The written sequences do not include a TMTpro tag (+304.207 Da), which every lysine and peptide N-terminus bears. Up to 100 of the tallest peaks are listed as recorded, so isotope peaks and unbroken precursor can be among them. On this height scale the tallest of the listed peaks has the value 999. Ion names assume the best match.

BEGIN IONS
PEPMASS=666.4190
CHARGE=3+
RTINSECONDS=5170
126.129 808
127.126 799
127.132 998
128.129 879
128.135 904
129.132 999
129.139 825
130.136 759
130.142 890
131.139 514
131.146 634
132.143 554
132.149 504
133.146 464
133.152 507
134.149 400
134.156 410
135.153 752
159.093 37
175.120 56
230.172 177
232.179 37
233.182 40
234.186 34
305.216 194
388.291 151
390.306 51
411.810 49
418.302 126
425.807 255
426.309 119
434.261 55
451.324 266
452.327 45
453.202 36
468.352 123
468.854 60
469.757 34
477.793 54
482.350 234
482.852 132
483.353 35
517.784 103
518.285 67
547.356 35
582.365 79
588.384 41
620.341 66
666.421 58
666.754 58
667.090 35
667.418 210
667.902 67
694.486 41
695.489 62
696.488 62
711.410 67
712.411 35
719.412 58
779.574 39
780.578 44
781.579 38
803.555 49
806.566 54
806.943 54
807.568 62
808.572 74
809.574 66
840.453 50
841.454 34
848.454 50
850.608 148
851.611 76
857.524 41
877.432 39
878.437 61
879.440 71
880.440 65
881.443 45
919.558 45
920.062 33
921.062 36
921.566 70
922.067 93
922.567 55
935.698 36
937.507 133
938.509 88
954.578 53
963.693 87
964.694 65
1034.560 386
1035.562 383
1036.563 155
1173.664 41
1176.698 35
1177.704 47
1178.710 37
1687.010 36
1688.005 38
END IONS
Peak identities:
- 126.129: tag reporter
- 127.126: tag reporter
- 127.132: tag reporter
- 128.129: tag reporter
- 128.135: tag reporter
- 129.132: tag reporter
- 129.139: tag reporter
- 130.136: tag reporter
- 130.142: tag reporter
- 131.139: tag reporter
- 131.146: tag reporter
- 132.143: tag reporter
- 132.149: tag reporter
- 133.146: tag reporter
- 133.152: tag reporter
- 134.149: tag reporter
- 134.156: tag reporter
- 135.153: tag reporter
- 305.216: intact tag
- 390.306: a1
- 418.302: b1
- 425.807: b2++
- 426.309: b2++ isotope
- 451.324: y1
- 452.327: y1 isotope
- 453.202: internal-PPEE
- 482.350: b3++
- 482.852: b3++ isotope
- 483.353: b3++ 2nd isotope
- 517.784: y6++
- 518.285: y6++ isotope
- 582.365: y2
- 666.421: precursor+++
- 666.754: precursor+++ isotope
- 667.090: precursor+++ 2nd isotope
- 711.410: y3
- 712.411: y3 isotope
- 840.453: y4
- 841.454: y4 isotope
- 850.608: b2
- 851.611: b2 isotope
- 935.698: a3
- 937.507: y5
- 938.509: y5 isotope
- 963.693: b3
- 964.694: b3 isotope
- 1034.560: y6
- 1035.562: y6 isotope
- 1036.563: y6 2nd isotope
Proposed sequence: LKIPPEEMK [0.99]
Calculated monoisotopic mass: 1996.2213 Da | Error: +7.0 ppm | Share of listed intensity explained: 84% | Bonds covered: 8 of 8 | Species: Mus musculus | Measured neutral mass: 1996.235 Da | Stretches of unproven order: none

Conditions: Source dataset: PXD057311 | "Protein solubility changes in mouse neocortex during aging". Species of origin: Mus musculus. Sample details: run type: fraction series; material: neocortex; fraction: basic pH fraction 20. Proteins were cut into peptides with trypsin. The mass spectrometer used was Orbitrap Exploris 480, with HCD as the fragmentation method.